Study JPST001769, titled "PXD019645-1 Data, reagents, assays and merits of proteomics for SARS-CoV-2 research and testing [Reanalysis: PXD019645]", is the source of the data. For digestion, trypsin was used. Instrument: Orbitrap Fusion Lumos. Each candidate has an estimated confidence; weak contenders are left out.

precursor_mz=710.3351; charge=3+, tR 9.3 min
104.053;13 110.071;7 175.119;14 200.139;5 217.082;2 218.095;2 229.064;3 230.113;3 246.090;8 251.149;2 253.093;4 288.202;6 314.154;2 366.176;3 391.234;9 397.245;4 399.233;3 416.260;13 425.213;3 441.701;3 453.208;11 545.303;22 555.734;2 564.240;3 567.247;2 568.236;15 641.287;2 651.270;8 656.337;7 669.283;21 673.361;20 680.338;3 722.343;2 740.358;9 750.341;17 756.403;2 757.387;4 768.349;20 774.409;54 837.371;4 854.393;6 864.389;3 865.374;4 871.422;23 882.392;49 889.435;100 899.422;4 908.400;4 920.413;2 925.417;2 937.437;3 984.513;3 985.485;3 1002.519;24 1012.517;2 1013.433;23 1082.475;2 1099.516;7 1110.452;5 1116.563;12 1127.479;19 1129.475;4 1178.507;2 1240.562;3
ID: SDIHDTVNMNIDTQEQLR [near certain, 99%]
Modifications: none | Bonds covered: 14 of 17 | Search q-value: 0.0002 | Measured neutral mass: 2127.983 Da | Order taken from the database: S1-H4
Matched peaks: 104.053 = immonium M; 110.071 = immonium H; 175.119 = y1; 217.082 = internal DT; 218.095 = internal NM-CO; 230.113 = internal TQ; 246.090 = internal NM; 251.149 = internal IH; 253.093 = internal HD; 288.202 = y2; 366.176 = internal DIH; 399.233 = y3-NH3; 416.260 = y3; 425.213 = a4; 441.701 = b8++; 453.208 = b4; 545.303 = y4; 555.734 = b10-NH3++; 564.240 = b10++; 568.236 = b5; 641.287 = a6; 651.270 = b6-H2O; 656.337 = y5-NH3; 669.283 = b6; 673.361 = y5; 722.343 = y12-NH3++; 740.358 = a7; 750.341 = b7-H2O; 756.403 = y6-H2O; 757.387 = y6-NH3; 768.349 = b7; 774.409 = y6; 854.393 = a8; 864.389 = b8-H2O; 865.374 = b8-NH3; 871.422 = y7-H2O; 882.392 = b8; 889.435 = y7; 984.513 = y8-H2O; 985.485 = y8-NH3; 1002.519 = y8; 1013.433 = b9; 1110.452 = b10-NH3; 1116.563 = y9; 1127.479 = b10; 1240.562 = b11